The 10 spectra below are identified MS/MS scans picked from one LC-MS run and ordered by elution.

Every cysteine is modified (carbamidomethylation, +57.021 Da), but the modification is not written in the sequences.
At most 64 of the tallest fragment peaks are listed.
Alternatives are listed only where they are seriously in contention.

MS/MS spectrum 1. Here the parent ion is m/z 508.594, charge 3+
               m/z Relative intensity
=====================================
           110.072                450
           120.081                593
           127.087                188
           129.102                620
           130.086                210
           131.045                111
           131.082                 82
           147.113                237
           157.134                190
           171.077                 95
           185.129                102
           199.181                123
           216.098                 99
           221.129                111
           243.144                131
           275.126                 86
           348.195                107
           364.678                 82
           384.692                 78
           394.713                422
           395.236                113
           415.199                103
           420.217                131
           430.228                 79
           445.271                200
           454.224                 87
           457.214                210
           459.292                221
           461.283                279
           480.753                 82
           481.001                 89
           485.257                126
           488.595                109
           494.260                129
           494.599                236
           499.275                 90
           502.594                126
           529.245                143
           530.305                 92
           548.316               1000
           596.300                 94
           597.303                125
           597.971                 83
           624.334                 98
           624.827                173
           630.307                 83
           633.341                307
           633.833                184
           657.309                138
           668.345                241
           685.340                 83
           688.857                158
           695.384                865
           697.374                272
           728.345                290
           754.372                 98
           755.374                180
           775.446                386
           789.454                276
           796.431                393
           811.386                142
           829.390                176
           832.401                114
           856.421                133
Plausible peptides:
* (+43.01)-SQNRQATFSGRTK (confidence 0.99)
Modified residues: carbamylation on the N-terminus | Elemental formula: C61H102N24O22 | Monoisotopic mass: 1522.7601 Da | Share of listed intensity explained: 52% | Bonds covered: 9 of 12 | Measured neutral mass: 1522.760 Da | Stretches of unproven order: N3-R4, G10-T12
Assigned peaks: 147.11 is y1, 461.28 is y4, 548.32 is y5, 695.38 is y6, 348.20 is y6++, 796.43 is y7, 633.34 is y11++, 697.37 is y12++, 131.05 is b1, 529.25 is b4, 657.31 is b5, 728.35 is b6, 364.68 is b6++, 829.39 is b7, 415.20 is b7++, 129.10 is y1-H2O, 130.09 is y1-NH3, 530.31 is y5-H2O, 624.33 is y11-H2O++, 624.83 is y11-NH3++, 688.86 is y12-NH3++, 811.39 is b7-H2O, 502.59 is prec-H2O+++, 120.08 is Imm-F

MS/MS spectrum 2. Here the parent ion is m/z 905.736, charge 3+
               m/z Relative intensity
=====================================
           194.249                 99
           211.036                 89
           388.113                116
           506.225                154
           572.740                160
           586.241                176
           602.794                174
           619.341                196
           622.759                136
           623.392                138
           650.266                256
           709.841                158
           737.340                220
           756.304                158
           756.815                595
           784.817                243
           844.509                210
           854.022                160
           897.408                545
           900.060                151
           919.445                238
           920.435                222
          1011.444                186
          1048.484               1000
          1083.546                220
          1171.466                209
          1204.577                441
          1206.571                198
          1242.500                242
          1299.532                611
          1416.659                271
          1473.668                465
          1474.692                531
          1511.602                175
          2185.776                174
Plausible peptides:
* NTMARHADNCAGPDGVEGENGGETKK (confidence 0.90)
Modified residues: only the fixed ones | Elemental formula: C106H171N37O43S2 | Monoisotopic mass: 2714.1773 Da | Share of listed intensity explained: 66% | Bonds covered: 10 of 25 | Measured neutral mass: 2714.186 Da | Stretches of unproven order: N1-D8, P13-D14, G18-N20, G21-K26
Assigned peaks: 619.34 is y6, 919.45 is y9, 1048.48 is y10, 1204.58 is y12, 602.79 is y12++, 1416.66 is y14, 1473.67 is y15, 737.34 is y15++, 897.41 is b8, 1011.44 is b9, 506.23 is b9++, 1171.47 is b10, 586.24 is b10++, 1242.50 is b11, 1299.53 is b12, 650.27 is b12++, 1511.60 is b14, 756.30 is b14++, 784.82 is b15++, 900.06 is prec-NH3+++

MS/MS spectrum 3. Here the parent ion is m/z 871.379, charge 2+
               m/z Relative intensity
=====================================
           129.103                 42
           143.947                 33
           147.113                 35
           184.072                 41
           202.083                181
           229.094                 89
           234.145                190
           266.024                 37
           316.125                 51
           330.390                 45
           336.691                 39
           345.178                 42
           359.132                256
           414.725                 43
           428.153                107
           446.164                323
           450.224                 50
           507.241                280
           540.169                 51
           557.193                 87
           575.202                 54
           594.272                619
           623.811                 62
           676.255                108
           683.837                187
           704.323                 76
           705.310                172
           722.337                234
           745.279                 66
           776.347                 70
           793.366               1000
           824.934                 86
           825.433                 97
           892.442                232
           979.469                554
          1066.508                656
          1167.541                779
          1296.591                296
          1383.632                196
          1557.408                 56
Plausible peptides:
* (+42.01)-SNDSETSSVAQSGSESK (confidence 0.90)
Modified residues: acetylation on the N-terminus | Elemental formula: C66H108N20O35 | Monoisotopic mass: 1740.7286 Da | Share of listed intensity explained: 76% | Bonds covered: 13 of 16 | Measured neutral mass: 1740.743 Da | Stretches of unproven order: S1-D3, S14-E15
Assigned peaks: 147.11 is y1, 234.15 is y2, 450.22 is y4, 507.24 is y5, 594.27 is y6, 722.34 is y7, 793.37 is y8, 892.44 is y9, 979.47 is y10, 1066.51 is y11, 1167.54 is y12, 1296.59 is y13, 1383.63 is y14, 575.20 is b5, 676.26 is b6, 129.10 is y1-H2O, 345.18 is y3-H2O, 704.32 is y7-H2O, 705.31 is y7-NH3, 776.35 is y8-NH3, 557.19 is b5-H2O

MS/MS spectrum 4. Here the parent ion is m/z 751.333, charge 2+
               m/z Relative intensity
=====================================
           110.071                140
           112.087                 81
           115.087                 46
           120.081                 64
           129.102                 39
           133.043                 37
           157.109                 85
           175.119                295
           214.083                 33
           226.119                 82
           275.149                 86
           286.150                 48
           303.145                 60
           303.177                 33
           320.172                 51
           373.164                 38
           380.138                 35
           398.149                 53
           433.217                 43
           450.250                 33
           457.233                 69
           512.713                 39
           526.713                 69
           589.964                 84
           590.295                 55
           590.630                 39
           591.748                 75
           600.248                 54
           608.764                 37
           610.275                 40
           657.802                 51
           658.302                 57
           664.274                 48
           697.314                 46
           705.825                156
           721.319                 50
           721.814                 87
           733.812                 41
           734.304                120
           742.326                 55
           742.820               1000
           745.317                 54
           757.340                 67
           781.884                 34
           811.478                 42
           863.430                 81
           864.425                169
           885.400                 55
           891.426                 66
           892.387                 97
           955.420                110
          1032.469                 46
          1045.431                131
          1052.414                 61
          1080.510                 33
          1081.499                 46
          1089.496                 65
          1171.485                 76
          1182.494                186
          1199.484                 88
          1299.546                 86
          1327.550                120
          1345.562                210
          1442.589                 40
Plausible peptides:
* RYHCQFCFQR (confidence 0.99)
Modified residues: only the fixed ones | Elemental formula: C65H92N22O16S2 | Monoisotopic mass: 1500.6503 Da | Share of listed intensity explained: 65% | Bonds covered: 9 of 9 | Measured neutral mass: 1500.651 Da | Stretches of unproven order: none
Assigned peaks: 175.12 is y1, 303.18 is y2, 450.25 is y3, 610.28 is y4, 757.34 is y5, 885.40 is y6, 1045.43 is y7, 1182.49 is y8, 591.75 is y8++, 1345.56 is y9, 320.17 is b2, 457.23 is b3, 745.32 is b5, 373.16 is b5++, 892.39 is b6, 1052.41 is b7, 526.71 is b7++, 1199.48 is b8, 600.25 is b8++, 1327.55 is b9, 664.27 is b9++, 157.11 is y1-H2O, 286.15 is y2-NH3, 433.22 is y3-NH3, 303.15 is b2-NH3, 1171.49 is a8, 1299.55 is a9, 742.33 is prec-H2O++, 742.82 is prec-NH3++, 110.07 is Imm-H, 112.09 is Imm-R-NH3, 120.08 is Imm-F, 133.04 is Imm-C(cam)

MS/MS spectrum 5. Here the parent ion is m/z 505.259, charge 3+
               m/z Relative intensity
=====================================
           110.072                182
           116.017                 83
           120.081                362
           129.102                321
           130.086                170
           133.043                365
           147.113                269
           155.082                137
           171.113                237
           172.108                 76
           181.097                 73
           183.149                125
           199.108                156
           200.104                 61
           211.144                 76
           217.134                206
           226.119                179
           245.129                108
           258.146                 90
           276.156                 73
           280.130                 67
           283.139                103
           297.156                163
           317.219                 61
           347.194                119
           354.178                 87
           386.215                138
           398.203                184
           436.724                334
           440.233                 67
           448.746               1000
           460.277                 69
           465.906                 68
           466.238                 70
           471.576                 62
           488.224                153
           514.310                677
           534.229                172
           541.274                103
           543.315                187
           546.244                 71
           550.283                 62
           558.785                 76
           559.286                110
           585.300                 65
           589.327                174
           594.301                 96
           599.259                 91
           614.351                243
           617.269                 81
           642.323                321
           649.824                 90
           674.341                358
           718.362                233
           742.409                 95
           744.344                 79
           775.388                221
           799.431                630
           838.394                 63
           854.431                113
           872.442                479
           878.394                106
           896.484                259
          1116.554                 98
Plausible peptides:
* TPQAPFPTCPNRK (confidence 0.99)
Modified residues: only the fixed ones | Elemental formula: C66H104N20O19S | Monoisotopic mass: 1512.7507 Da | Share of listed intensity explained: 47% | Bonds covered: 9 of 12 | Measured neutral mass: 1512.755 Da | Stretches of unproven order: P5-F6, P10-R12
Assigned peaks: 147.11 is y1, 514.31 is y4, 674.34 is y5, 775.39 is y6, 872.44 is y7, 436.72 is y7++, 1116.55 is y9, 558.79 is y9++, 594.30 is y10++, 471.58 is y12+++, 199.11 is b2, 398.20 is b4, 642.32 is b6, 129.10 is y1-H2O, 130.09 is y1-NH3, 854.43 is y7-H2O, 585.30 is y10-H2O++, 649.82 is y11-NH3++, 181.10 is b2-H2O, 171.11 is a2, 297.16 is internal-PQA, 541.27 is internal-PQAPF, 120.08 is Imm-F, 133.04 is Imm-C(cam)

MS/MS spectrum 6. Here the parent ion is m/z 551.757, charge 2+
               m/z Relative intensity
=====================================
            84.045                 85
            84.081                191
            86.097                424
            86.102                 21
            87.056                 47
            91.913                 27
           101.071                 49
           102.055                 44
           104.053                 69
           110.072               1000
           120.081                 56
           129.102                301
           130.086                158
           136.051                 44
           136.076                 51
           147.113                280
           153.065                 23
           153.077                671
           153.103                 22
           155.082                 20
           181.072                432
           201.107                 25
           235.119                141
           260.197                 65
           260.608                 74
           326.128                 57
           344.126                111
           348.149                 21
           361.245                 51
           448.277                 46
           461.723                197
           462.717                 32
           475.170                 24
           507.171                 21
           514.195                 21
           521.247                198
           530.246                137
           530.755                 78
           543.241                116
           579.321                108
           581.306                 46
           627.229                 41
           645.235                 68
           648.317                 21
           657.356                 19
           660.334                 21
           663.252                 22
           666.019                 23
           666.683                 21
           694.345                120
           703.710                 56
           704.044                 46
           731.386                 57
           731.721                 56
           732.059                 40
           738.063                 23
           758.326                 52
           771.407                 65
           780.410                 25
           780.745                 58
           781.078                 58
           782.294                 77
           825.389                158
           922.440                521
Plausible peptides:
* (+43.01)-HPMDMSTIK (confidence 0.99)
Modified residues: carbamylation on the N-terminus | Elemental formula: C45H75N13O15S2 | Monoisotopic mass: 1101.4947 Da | Share of listed intensity explained: 70% | Bonds covered: 8 of 8 | Measured neutral mass: 1101.499 Da | Stretches of unproven order: none
Assigned peaks: 147.11 is y1, 260.20 is y2, 361.25 is y3, 448.28 is y4, 579.32 is y5, 694.35 is y6, 825.39 is y7, 922.44 is y8, 461.72 is y8++, 181.07 is b1, 129.10 is y1-H2O, 130.09 is y1-NH3, 153.08 is a1, 543.24 is prec-NH3++, 344.13 is internal-PMD, 475.17 is internal-PMDM, 663.25 is internal-PMDMST, 84.08 is Imm-K-NH3, 86.10 is Imm-L/I, 104.05 is Imm-M, 110.07 is Imm-H

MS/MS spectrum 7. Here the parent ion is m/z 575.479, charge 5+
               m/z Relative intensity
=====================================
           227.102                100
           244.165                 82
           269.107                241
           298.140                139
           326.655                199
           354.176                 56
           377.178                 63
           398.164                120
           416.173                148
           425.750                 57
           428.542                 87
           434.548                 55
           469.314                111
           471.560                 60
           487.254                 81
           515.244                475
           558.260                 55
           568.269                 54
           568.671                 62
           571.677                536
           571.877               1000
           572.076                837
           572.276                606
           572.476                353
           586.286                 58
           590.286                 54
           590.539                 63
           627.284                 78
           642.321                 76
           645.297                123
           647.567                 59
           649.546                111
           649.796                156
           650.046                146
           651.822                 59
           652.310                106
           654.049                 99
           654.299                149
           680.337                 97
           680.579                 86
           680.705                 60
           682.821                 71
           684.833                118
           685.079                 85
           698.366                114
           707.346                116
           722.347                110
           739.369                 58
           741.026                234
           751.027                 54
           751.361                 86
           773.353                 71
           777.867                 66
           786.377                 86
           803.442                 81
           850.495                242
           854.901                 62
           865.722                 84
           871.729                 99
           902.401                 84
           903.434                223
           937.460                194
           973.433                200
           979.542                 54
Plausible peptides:
* HMFVHTGEKPHQCSICWRSFSLK selected as M+1 (confidence 0.90)
Modified residues: only the fixed ones | Elemental formula: C127H190N38O33S3 | Monoisotopic mass: 2871.3520 Da | Share of listed intensity explained: 58% | Bonds covered: 10 of 22 | Measured neutral mass: 2872.359 Da (M+1 peak) | Stretches of unproven order: H1-M2, G7-K9, C13-S21, L22-K23
Assigned peaks: 722.35 is y11++, 786.38 is y12++, 854.90 is y13++, 903.43 is y14++, 707.35 is y17+++, 741.03 is y18+++, 269.11 is b2, 416.17 is b3, 515.24 is b4, 326.66 is b5++, 377.18 is b6++, 434.55 is b11+++, 871.73 is b21+++, 777.87 is y12-NH3++, 398.16 is b3-H2O, 571.68 is prec-H2O^5, 571.88 is prec-NH3^5, 572.08 is prec-NH3^5 isotope, 572.28 is prec-NH3^5 2nd isotope, 572.48 is prec-NH3^5 3rd isotope

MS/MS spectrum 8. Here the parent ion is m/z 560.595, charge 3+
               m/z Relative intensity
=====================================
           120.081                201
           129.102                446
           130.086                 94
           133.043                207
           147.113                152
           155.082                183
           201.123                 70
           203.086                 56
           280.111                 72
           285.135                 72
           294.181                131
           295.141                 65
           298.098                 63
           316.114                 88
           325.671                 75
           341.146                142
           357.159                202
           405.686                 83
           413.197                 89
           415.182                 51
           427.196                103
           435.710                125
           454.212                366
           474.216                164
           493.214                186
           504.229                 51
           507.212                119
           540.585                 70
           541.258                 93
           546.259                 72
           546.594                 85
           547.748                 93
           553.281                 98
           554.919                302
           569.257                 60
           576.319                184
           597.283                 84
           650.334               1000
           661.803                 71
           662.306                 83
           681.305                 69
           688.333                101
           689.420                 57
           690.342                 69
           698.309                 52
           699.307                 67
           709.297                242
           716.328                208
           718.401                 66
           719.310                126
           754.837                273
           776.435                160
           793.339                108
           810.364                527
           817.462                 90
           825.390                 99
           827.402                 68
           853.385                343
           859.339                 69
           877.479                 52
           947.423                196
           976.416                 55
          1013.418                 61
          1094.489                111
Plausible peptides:
* (+43.01)-KADEVFHCPVCFK (confidence 0.99)
Modified residues: carbamylation on the N-terminus | Elemental formula: C74H110N20O21S2 | Monoisotopic mass: 1678.7596 Da | Share of listed intensity explained: 71% | Bonds covered: 11 of 12 | Measured neutral mass: 1678.763 Da | Stretches of unproven order: A2-D3
Assigned peaks: 147.11 is y1, 294.18 is y2, 454.21 is y3, 553.28 is y4, 650.33 is y5, 325.67 is y5++, 810.36 is y6, 405.69 is y6++, 947.42 is y7, 474.22 is y7++, 1094.49 is y8, 547.75 is y8++, 597.28 is y9++, 661.80 is y10++, 754.84 is y12++, 435.71 is b7++, 129.10 is y1-H2O, 130.09 is y1-NH3, 793.34 is y6-NH3, 341.15 is b3-NH3, 569.26 is b5-NH3, 285.14 is b5-NH3++, 716.33 is b6-NH3, 853.39 is b7-NH3, 427.20 is b7-NH3++, 1013.42 is b8-NH3, 507.21 is b8-NH3++, 554.92 is prec-NH3+++, 298.10 is internal-HC, 316.11 is internal-ADE, 357.16 is internal-CPV, 415.18 is internal-ADEV, 504.23 is internal-PVCF, 120.08 is Imm-F, 133.04 is Imm-C(cam), 662.31 is y10++ isotope

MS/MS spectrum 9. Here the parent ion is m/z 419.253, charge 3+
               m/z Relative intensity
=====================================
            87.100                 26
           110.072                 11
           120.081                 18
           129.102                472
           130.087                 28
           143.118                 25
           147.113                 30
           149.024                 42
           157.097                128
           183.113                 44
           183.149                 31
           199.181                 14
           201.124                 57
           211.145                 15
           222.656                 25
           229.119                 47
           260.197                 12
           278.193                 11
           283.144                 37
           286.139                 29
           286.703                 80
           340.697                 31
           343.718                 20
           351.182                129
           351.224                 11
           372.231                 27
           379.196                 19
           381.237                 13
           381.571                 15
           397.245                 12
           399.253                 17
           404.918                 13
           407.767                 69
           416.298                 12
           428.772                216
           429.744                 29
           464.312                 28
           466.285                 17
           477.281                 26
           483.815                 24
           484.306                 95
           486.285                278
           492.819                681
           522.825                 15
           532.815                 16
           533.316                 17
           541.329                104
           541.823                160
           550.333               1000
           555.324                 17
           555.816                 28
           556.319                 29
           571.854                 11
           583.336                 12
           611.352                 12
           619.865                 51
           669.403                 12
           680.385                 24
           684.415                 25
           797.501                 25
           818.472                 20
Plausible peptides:
* (+43.01)-LDGLLERRIK (confidence 0.99)
Modified residues: carbamylation on the N-terminus | Elemental formula: C54H98N18O16 | Monoisotopic mass: 1254.7408 Da | Share of listed intensity explained: 67% | Bonds covered: 9 of 9 | Measured neutral mass: 1254.737 Da | Stretches of unproven order: none
Assigned peaks: 147.11 is y1, 260.20 is y2, 416.30 is y3, 286.70 is y4++, 351.22 is y5++, 407.77 is y6++, 464.31 is y7++, 492.82 is y8++, 550.33 is y9++, 157.10 is b1, 130.09 is y1-NH3, 278.19 is y4-NH3++, 684.42 is y5-NH3, 797.50 is y6-NH3, 399.25 is y6-NH3++, 483.82 is y8-H2O++, 484.31 is y8-NH3++, 541.33 is y9-H2O++, 541.82 is y9-NH3++, 129.10 is a1, 286.14 is internal-DGL

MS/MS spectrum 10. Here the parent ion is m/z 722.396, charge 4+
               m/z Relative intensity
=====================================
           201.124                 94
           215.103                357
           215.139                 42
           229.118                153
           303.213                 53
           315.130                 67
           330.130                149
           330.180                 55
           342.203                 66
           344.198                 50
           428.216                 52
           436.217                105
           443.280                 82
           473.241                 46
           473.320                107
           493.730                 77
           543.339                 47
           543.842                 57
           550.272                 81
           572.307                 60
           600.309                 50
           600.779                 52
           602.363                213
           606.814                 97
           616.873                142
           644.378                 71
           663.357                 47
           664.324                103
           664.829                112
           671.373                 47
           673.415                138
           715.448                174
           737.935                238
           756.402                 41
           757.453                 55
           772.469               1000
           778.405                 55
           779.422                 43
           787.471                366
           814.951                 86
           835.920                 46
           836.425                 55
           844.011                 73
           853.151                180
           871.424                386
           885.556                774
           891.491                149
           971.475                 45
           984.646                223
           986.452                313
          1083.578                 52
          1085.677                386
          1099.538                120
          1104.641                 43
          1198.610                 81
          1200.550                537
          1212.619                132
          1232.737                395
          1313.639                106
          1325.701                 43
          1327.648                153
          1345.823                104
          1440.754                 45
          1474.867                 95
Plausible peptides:
* DVDPVRTTSNDIVEIFTVLGIEAVRK (confidence 0.99)
Modified residues: none | Elemental formula: C127H212N34O42 | Monoisotopic mass: 2885.5498 Da | Share of listed intensity explained: 67% | Bonds covered: 15 of 25 | Measured neutral mass: 2885.555 Da | Stretches of unproven order: D1-V2, P4-S9, N10-D11, T17-V18, A23-V24, R25-K26
Assigned peaks: 303.21 is y2, 473.32 is y4, 602.36 is y5, 715.45 is y6, 772.47 is y7, 885.56 is y8, 443.28 is y8++, 1085.68 is y10, 543.34 is y10++, 1232.74 is y11, 616.87 is y11++, 1345.82 is y12, 673.42 is y12++, 1474.87 is y13, 737.94 is y13++, 787.47 is y14++, 844.01 is y15++, 853.15 is y23+++, 891.49 is y24+++, 215.10 is b2, 330.13 is b3, 971.48 is b9, 1200.55 is b11, 600.78 is b11++, 1313.64 is b12, 201.12 is internal-TV, 229.12 is internal-DI, 342.20 is internal-IVE, 543.84 is y10++ isotope

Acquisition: The biological source of the sample is Homo sapiens. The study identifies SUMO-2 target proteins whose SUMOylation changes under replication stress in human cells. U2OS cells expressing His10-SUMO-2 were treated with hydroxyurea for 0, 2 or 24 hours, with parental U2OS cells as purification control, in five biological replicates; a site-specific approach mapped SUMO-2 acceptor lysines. Sample conditions: strain: U2OS; treatment: hydroxyurea; time: 24 h; extract: His10-SUMO-2 conjugate purification (denaturing). The proteins underwent trypsin digestion. Ions fragmented via HCD.